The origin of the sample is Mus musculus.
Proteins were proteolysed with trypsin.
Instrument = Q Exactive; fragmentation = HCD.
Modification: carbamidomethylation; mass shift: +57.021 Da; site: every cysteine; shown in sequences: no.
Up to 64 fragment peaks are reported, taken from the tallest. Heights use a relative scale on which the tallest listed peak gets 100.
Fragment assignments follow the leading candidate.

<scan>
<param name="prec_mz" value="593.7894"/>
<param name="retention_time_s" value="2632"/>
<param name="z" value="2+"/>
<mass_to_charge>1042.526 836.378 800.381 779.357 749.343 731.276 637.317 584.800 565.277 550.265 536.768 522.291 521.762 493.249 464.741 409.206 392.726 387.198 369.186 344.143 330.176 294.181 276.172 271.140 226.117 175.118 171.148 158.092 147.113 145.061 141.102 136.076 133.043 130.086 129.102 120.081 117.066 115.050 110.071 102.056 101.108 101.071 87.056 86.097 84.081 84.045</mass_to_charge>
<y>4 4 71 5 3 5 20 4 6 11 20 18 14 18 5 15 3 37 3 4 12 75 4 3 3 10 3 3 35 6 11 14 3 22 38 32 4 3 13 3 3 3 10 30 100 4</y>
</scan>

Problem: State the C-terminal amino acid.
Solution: K, lysine.

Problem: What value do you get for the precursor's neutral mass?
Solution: A neutral mass of 1185.564 Da follows from (m/z − 1.00728) × 2.

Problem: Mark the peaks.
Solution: 147.113 is y1; 294.181 is y2; 409.206 is y3; 522.291 is y4; 637.317 is y5; 800.381 is y6; 1042.526 is y7; 521.762 is y7(2+); 145.061 is b2; 387.198 is b3; 550.265 is b4; 129.102 is y1-H2O; 130.086 is y1-NH3; 276.172 is y2-H2O; 369.186 is b3-H2O; 117.066 is a2; 344.143 is int DLD; 84.081 is immonium K-NH3; 86.097 is immonium L/I; 101.108 is immonium K; 120.081 is immonium F; 136.076 is immonium Y

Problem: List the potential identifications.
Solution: SGK[+114.0429]YDLDFK (0.99)

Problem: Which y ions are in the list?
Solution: y1, y2, y3, y4, y5, y6 and y7.

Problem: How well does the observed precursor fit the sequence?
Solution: -2.0 ppm, based on a calculated m/z of 593.7906.

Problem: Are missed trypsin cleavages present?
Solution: No missed sites.